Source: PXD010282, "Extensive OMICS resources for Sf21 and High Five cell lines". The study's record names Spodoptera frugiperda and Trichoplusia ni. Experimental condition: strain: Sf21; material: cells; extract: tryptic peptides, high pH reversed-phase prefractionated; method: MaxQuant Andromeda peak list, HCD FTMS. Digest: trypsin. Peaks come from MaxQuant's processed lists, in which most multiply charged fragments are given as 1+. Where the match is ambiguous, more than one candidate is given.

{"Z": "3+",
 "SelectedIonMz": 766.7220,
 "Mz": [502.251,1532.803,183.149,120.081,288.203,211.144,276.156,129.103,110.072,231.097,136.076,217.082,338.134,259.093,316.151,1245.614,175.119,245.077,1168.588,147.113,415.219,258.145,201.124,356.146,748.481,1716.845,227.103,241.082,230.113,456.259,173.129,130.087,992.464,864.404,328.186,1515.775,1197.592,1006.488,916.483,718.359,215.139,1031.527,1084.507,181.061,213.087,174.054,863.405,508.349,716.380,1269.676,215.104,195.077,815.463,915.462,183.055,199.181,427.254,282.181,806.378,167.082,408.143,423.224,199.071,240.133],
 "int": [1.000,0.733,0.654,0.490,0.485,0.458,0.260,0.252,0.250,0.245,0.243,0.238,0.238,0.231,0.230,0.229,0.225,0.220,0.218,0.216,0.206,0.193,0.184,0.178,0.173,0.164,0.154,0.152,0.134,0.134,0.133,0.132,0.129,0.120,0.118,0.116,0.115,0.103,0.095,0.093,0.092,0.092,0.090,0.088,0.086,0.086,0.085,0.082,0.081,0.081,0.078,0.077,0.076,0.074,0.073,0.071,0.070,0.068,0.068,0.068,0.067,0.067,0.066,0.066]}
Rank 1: EEPLLSSFNLHDSITIPEEK (99%)
Modified residues: none
Molecular formula: C102H160N24O36
Calculated monoisotopic mass: 2297.1427 Da
Intensity explained: 40%
Bonds covered: 10 of 19
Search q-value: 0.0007
Stretches of unproven order: S6-L10, D12-I14, T15-I16, P17-E18
Fragment ions: 110.07 Imm-H, 120.08 Imm-F, 129.10 y1-H2O, 130.09 y1-NH3, 147.11 y1, 231.10 a2, 241.08 b2-H2O, 258.15 y2-H2O, 259.09 b2, 276.16 y2, 316.15 int. DSI, 338.13 b3-H2O, 356.15 b3, 502.25 y4, 716.38 y6, 915.46 y16^2, 1031.53 y9, 1168.59 y10, 1716.85 y15